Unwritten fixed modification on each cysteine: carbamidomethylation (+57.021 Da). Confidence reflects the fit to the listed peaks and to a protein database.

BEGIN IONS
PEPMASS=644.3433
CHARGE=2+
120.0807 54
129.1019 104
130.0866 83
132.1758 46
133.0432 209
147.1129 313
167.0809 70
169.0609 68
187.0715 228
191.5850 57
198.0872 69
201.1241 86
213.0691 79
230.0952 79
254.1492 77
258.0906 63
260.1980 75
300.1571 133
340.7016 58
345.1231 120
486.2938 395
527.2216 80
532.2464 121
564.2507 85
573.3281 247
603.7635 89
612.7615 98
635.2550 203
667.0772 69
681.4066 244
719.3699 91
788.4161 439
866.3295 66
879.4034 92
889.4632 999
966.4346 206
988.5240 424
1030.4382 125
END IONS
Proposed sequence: EGIVTSQSPIEK, almost certain
Calculated mass: 1286.6718 Da | Matched intensity: 57% | From protein: Heat shock protein 75 kDa, mitochondrial (LOC113508241, A0A7E5X1F1) | Location: 444-455 | Protein's organism: Trichoplusia ni | Precursor neutral mass: 1286.672 Da | Stretches of unproven order: E1-G2, S6-Q7, P9-E11
Peak assignments: 147.1129 -> y(1), 486.2938 -> y(4), 573.3281 -> y(5), 788.4161 -> y(7), 889.4632 -> y(8), 988.5240 -> y(9), 187.0715 -> b(2), 300.1571 -> b(3), 129.1019 -> y(1)-H2O, 130.0866 -> y(1)-NH3, 169.0609 -> b(2)-H2O, 201.1241 -> int(VT)

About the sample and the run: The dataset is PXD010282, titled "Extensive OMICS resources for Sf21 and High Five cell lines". The study covers Spodoptera frugiperda and Trichoplusia ni. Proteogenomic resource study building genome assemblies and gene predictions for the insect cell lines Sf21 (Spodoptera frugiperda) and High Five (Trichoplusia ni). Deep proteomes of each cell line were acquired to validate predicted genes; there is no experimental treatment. Conditions of this sample: strain: High Five; material: cells; extract: tryptic peptides, high pH reversed-phase prefractionated; method: MaxQuant Andromeda peak list, HCD FTMS. The protease used was trypsin. Multiply charged fragments may be listed at their singly charged m/z, since the data were charge-deconvoluted.